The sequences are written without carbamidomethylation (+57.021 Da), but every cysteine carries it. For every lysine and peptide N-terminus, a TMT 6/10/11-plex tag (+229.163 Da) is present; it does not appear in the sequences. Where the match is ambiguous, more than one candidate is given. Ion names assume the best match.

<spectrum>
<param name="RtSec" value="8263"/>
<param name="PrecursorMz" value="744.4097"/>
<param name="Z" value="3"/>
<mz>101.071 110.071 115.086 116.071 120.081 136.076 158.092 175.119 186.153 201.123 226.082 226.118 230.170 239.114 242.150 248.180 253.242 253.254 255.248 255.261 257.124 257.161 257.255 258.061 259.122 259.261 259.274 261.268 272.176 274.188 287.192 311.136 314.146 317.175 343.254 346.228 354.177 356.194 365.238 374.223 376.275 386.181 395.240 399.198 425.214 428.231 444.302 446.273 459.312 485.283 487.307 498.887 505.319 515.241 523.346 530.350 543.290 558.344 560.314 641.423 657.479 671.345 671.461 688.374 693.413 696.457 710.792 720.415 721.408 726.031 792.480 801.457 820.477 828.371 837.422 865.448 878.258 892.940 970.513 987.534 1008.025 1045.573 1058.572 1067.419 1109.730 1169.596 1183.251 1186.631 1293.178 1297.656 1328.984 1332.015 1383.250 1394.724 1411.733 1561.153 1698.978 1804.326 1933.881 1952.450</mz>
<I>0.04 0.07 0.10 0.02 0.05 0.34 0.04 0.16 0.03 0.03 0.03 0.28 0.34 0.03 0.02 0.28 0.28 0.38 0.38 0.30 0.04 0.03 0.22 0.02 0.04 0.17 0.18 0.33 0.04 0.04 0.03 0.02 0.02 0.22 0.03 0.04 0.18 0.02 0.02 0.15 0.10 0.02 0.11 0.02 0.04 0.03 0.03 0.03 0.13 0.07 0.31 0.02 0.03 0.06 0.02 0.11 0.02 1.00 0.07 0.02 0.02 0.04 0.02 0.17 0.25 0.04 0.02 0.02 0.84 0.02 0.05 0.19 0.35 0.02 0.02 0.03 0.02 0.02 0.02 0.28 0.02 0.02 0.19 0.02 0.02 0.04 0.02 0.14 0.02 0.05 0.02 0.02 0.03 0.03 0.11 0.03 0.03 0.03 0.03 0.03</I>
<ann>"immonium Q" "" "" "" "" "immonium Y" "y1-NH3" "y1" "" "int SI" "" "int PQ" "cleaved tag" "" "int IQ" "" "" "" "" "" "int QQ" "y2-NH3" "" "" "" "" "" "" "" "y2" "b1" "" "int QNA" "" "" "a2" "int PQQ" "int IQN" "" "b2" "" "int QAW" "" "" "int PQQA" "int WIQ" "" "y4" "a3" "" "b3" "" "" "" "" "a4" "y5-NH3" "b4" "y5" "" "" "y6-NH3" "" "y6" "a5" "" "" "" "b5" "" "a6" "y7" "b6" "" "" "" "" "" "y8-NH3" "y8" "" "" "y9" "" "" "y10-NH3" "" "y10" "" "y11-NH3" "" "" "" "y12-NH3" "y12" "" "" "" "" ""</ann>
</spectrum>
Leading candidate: GSIAYVPQQAWIQNATVR
P(correct): 99%
Calculated mass: 2230.2061 Da | Error: +0.5 ppm | Share of listed intensity explained: 59% | Bond coverage: 15 of 17 | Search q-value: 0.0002 | Protein match: ABC-type glutathione-S-conjugate transporter (MGAL_10B069087, A0A8B6BQI9) | Position in protein: 712-729 | Species: Mytilus galloprovincialis | Precursor neutral mass: 2230.207 Da | Stretches of unproven order: P7-Q8, A15-T16

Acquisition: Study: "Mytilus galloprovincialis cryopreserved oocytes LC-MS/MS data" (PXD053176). Sample source (organism): Mytilus galloprovincialis. Digestion protease: trypsin. Acquired on LTQ Orbitrap Elite.